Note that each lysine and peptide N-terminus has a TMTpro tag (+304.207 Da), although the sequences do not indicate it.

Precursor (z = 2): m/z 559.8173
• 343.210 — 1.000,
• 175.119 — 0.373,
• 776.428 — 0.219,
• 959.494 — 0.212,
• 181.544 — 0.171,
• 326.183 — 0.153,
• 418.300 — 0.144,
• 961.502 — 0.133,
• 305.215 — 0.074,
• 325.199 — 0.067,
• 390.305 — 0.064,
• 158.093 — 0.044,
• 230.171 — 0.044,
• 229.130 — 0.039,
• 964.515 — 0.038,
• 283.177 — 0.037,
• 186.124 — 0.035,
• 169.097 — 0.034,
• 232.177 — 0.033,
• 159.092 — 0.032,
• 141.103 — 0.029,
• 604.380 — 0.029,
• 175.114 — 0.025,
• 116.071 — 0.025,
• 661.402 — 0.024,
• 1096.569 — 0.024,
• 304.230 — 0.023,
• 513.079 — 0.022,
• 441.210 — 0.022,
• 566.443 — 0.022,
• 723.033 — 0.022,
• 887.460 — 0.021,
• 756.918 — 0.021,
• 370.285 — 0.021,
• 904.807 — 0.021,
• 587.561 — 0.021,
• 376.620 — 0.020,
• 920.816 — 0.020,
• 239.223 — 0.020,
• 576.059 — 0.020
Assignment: LWGDPAR
Est. probability: 0.85
Monoisotopic mass: 1117.6205 Da
Backbone bonds with an ion: 5 of 6
Precursor neutral mass: 1117.620 Da
Ions assigned:
| m/z | ion |
|---|---|
| 175.119 | y1 |
| 343.210 | y3 |
| 418.300 | b1 |
| 604.380 | b2 |
| 661.402 | b3 |
| 776.428 | b4 |
| 158.093 | y1-NH3 |
| 229.130 | y2-NH3 |
| 325.199 | y3-H2O |
| 326.183 | y3-NH3 |
| 441.210 | y4-NH3 |
| 390.305 | a1 |
| 141.103 | PA-CO internal |
| 169.097 | PA internal |
| 159.092 | Imm-W |
| 305.215 | intact tag |

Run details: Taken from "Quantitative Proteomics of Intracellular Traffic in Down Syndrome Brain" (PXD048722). Sample source (organism): Mus musculus. The study asks whether chronic fluoxetine treatment in young adulthood changes the synaptic proteome of the cerebral cortex in the Ts65Dn Down syndrome mouse model compared with euploid littermates. Male trisomic and euploid mice received fluoxetine or water from 28 to 88 days of age (4 per group), and synaptic fractions were compared by multiplexed quantitative proteomics. Conditions of this sample: strain: Ts65Dn x B6C3F1 offspring; material: cerebral cortex synaptic fraction; extract: Triton-insoluble synaptic fraction. Digest: trypsin. MS/MS acquired on Orbitrap Fusion.